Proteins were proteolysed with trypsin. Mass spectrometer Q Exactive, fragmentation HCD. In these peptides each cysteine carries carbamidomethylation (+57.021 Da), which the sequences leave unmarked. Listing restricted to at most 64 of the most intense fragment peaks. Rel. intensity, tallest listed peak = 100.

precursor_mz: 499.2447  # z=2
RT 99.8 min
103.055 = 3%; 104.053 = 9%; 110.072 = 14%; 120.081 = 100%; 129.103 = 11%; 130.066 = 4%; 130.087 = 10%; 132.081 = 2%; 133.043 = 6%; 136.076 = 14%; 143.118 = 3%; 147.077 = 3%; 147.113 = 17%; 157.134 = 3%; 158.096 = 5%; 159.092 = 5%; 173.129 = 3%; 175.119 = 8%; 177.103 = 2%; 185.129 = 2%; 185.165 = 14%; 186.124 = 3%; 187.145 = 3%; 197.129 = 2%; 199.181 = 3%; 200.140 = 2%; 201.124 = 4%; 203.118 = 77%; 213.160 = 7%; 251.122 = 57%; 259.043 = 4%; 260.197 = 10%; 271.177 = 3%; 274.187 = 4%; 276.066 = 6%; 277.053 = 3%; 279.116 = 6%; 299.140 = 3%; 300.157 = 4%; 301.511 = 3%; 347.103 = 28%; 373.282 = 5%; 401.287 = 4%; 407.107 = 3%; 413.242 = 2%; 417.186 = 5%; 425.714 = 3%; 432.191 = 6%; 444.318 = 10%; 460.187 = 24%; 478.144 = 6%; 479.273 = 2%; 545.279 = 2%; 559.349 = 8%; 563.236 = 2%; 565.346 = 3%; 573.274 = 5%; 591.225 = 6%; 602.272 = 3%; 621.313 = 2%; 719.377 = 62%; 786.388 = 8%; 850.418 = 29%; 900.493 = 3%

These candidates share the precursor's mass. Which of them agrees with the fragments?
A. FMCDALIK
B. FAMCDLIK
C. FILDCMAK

A, i.e. FMCDALIK.

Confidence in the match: 0.99
Fragment matches:
m/z 104.053: immonium M
m/z 120.081: immonium F
m/z 129.103: y1-H2O
m/z 130.087: y1-NH3
m/z 133.043: immonium C(cam)
m/z 147.113: y1
m/z 157.134: int AL-CO
m/z 185.129: int AL
m/z 251.122: a2
m/z 260.197: y2
m/z 276.066: int CD
m/z 279.116: b2
m/z 300.157: int DAL
m/z 347.103: int CDA
m/z 373.282: y3
m/z 407.107: int MCD
m/z 413.242: int DALI
m/z 425.714: y7²⁺
m/z 444.318: y4
m/z 460.187: int CDAL
m/z 478.144: int MCDA
m/z 559.349: y5
m/z 719.377: y6
m/z 850.418: y7